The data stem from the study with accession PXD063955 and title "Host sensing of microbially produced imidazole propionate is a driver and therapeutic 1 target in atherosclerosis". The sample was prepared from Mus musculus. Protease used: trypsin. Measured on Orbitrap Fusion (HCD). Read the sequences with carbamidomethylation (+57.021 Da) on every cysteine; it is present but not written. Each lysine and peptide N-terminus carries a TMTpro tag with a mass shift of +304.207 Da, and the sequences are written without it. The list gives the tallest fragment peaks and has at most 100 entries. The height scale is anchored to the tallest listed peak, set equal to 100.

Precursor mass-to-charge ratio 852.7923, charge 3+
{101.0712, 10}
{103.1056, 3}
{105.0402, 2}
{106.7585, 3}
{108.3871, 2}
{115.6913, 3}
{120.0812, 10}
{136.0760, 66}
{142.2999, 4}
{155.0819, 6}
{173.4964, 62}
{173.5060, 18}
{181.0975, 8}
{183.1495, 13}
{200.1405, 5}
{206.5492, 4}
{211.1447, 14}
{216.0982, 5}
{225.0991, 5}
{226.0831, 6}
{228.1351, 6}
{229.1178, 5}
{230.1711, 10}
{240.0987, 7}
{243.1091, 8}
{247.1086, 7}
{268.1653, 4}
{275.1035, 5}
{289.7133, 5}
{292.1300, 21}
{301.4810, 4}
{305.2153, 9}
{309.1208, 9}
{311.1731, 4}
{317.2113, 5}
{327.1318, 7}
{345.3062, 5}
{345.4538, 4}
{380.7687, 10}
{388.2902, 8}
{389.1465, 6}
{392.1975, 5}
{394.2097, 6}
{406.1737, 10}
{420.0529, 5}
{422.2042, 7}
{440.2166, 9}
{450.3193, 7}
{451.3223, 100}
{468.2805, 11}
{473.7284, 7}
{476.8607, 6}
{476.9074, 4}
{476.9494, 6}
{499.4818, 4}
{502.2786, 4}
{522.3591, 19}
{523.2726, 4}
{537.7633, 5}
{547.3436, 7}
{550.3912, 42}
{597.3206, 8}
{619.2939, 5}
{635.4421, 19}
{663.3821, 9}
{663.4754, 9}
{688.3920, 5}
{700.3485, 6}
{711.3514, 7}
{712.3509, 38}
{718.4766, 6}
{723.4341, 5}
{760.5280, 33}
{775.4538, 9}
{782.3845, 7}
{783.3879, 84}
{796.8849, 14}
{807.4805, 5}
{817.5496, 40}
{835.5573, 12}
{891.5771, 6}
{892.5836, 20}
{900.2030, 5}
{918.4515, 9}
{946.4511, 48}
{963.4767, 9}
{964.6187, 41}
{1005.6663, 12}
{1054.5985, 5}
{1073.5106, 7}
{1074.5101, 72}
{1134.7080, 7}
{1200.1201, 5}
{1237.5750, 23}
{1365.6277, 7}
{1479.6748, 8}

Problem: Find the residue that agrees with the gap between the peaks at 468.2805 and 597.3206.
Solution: Peak-to-peak difference 129.0401; matches glutamate (E), residue mass 129.0426.

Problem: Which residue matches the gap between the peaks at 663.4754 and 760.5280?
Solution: The separation is 97.0526, consistent with proline (P) at residue mass 97.0528.

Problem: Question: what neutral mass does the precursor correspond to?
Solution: First m/z − 1.00728, then × 3: 2555.355 Da.

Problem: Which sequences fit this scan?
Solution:
1. YEDAYQYQNIFGPLVK: secure, 99%

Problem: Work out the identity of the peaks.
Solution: 101.0712 = imm(Q) | 120.0812 = imm(F) | 136.0760 = imm(Y) | 155.0819 = int(GP) | 183.1495 = int(PL-CO) | 200.1405 = int(NI-CO) | 211.1447 = int(PL) | 228.1351 = int(NI) | 243.1091 = int(QN) | 268.1653 = int(GPL) | 292.1300 = int(YQ) | 305.2153 = cleaved tag | 380.7687 = y4²⁺ | 406.1737 = int(YQN) | 451.3223 = y1 | 468.2805 = b1 | 550.3912 = y2 | 597.3206 = b2 | 663.4754 = y3 | 712.3509 = b3 | 760.5280 = y4 | 783.3879 = b4 | 817.5496 = y5 | 918.4515 = a5 | 946.4511 = b5 | 964.6187 = y6 | 1074.5101 = b6 | 1237.5750 = b7 | 1365.6277 = b8 | 1479.6748 = b9

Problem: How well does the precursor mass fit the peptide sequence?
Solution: With a calculated m/z of 852.7925, the error comes to -0.3 ppm.

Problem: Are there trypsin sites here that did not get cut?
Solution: Missed cleavages: none.

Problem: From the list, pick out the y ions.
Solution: y1, y2, y3, y4, y5 and y6.